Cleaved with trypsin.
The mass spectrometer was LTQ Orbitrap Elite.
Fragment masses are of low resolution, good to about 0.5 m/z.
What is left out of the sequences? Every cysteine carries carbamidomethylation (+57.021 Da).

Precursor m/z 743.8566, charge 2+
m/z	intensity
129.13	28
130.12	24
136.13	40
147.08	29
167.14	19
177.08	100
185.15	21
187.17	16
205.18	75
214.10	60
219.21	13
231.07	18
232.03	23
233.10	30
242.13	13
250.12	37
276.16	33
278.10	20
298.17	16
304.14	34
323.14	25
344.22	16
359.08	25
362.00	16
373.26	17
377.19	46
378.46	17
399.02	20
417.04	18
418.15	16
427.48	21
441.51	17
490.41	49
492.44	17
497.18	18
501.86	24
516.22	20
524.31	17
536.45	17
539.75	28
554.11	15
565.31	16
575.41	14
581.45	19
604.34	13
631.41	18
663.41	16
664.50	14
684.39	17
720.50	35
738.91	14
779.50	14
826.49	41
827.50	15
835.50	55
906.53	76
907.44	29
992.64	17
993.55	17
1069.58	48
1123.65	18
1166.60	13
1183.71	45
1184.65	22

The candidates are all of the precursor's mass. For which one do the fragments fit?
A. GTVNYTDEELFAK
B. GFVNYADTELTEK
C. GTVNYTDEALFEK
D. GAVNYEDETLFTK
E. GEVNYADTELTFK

B = GFVNYADTELTEK. Ion types: b and y; matched: 2 for A, 13 for B, 4 for C, 3 for D and 3 for E.

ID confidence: 99%
Explained peaks: 129.13 y1-H2O, 136.13 immonium Y, 147.08 y1, 177.08 a2, 187.17 b2-H2O, 205.18 b2, 276.16 y2 or a3, 304.14 b3, 377.19 y3, 490.41 y4, 581.45 b5, 720.50 y6, 835.50 y7, 906.53 y8, 907.44 y8 13C, 1069.58 y9, 1166.60 y10-NH3, 1183.71 y10, 1184.65 y10 13C